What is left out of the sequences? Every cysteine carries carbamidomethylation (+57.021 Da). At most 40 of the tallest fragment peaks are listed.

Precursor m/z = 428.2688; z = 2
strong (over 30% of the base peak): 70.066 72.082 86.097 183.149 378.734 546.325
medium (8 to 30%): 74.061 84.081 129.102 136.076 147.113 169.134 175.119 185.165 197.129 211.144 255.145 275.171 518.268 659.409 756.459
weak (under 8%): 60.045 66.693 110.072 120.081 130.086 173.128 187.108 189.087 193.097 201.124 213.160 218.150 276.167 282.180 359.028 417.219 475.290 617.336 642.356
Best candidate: VPLATVGAK
Reliability: secure
Other possibilities: none in contention
PTMs: none | Chemical formula: C39H70N10O11 | Precursor mass error: +0.6 ppm | Bonds covered: 7 of 8 | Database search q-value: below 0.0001
Peak labels: 72.082 = imm(V) | 70.066 = imm(P) | 86.097 = imm(L/I) | 378.734 = y8^2 | 546.325 = y6 | 183.149 = int. PL-CO | 659.409 = y7 | 129.102 = y1-H2O | 211.144 = int. PL | 169.134 = a2 | 147.113 = y1 | 756.459 = y8 | 84.081 = imm(K-NH3) | 197.129 = b2 | 74.061 = imm(T) | 275.171 = y3 | 130.086 = y1-NH3 | 475.290 = y5 | 282.180 = int. PLA | 218.150 = y2 | 201.124 = y2-NH3

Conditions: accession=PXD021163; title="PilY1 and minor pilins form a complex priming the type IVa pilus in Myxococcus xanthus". Source species: Myxococcus xanthus DK 1622. Digestion enzyme: trypsin. Which instrument? Q Exactive.